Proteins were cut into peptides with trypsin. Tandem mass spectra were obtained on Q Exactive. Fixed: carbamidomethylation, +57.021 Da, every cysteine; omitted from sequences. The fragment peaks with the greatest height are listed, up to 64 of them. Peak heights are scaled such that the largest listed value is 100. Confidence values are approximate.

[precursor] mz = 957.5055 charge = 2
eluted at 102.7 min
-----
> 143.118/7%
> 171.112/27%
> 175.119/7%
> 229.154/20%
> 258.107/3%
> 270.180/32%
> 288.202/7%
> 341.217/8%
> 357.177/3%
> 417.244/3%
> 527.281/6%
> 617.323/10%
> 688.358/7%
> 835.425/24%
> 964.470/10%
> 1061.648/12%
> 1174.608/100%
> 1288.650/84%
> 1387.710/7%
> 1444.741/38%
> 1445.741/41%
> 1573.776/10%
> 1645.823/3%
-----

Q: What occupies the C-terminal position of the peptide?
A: It is arginine (R).

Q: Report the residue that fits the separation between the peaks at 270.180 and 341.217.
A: gap=71.037; residue=alanine (A); residue mass=71.037

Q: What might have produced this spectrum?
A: GLVAEGVNPLEFAAEQ(deam)LR - high

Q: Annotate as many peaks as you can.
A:
- a(2), 143.118
- b(2), 171.112
- y(1), 175.119
- internal AEG, 258.107
- b(3), 270.180
- y(2), 288.202
- b(4), 341.217
- internal VAEG, 357.177
- y(3), 417.244
- b(6), 527.281
- y(5), 617.323
- y(6), 688.358
- y(7), 835.425
- y(8), 964.470
- y(10), 1174.608
- y(11), 1288.650
- y(12), 1387.710
- y(13), 1444.741
- y(13) 13C, 1445.741
- y(14), 1573.776

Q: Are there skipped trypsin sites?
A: The peptide contains none.